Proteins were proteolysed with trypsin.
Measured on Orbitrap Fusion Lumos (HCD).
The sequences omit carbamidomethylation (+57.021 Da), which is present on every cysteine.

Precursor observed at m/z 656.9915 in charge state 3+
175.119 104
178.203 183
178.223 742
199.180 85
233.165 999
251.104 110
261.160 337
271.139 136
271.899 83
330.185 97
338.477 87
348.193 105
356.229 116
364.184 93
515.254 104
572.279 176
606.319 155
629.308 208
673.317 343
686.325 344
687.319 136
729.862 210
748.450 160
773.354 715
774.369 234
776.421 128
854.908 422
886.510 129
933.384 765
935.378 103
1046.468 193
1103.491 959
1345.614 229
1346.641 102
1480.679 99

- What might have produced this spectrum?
  FISYLK[+114.0429]GICSGGGGGPER (0.99)

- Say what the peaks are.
  233.165,a2+
1103.491,y12+
933.384,y10+
773.354,y9+
854.908,y16++
686.325,y8+
673.317,y13++
261.160,b2+
729.862,y14++
1046.468,y11+
572.279,y6+
356.229,int LK[+114.0429]
251.104,int SY
348.193,b3+
175.119,y1+
515.254,y5+
330.185,b3-H2O+

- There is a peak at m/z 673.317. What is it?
  The ion y13++ gives the peak at m/z 673.317; it corresponds to the last 13 residues (KGICSGGGGGPER), charge 2+.

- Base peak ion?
  The identity of the m/z 233.165 peak is a2+: the first 2 residues (FI), charge 1+, minus CO.

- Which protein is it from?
  Tumor necrosis factor receptor superfamily member 10D (TNFRSF10D, Q9UBN6), residues 236 to 253.

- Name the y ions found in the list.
  y1, y5, y6, y8, y9, y10, y11, y12, y13, y14 and y16.